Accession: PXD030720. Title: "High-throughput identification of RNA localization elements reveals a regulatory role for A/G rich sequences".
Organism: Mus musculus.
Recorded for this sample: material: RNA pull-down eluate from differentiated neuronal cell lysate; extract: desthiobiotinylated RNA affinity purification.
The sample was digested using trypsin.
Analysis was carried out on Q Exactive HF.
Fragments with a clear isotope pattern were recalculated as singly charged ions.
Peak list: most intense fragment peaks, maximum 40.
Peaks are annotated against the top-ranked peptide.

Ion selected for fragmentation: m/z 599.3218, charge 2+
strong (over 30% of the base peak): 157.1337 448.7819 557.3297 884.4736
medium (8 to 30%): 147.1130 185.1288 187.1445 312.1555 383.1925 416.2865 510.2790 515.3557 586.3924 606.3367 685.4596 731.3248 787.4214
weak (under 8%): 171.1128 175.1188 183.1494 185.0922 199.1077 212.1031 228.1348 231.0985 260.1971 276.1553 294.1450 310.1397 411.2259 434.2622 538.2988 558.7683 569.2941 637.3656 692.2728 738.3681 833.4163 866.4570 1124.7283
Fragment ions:
884.4736 → y(8)
557.3297 → y(5)
157.1337 → a(2)
185.1288 → b(2)
147.1130 → y(1)
787.4214 → y(7)
171.1128 → internal PT-CO
411.2259 → b(4)
866.4570 → y(8)-H2O
738.3681 → b(7)
231.0985 → internal TE
276.1553 → y(2)
199.1077 → internal PT
Likeliest peptide: ALEPTEPALEK (prob. 99%)
PTMs: none
Explained intensity: 44%
Protein match: Zinc finger protein 217 (Zfp217, Q3U0X6)
Location: 103-113
Protein's organism: Mus musculus
Measured neutral mass: 1196.629 Da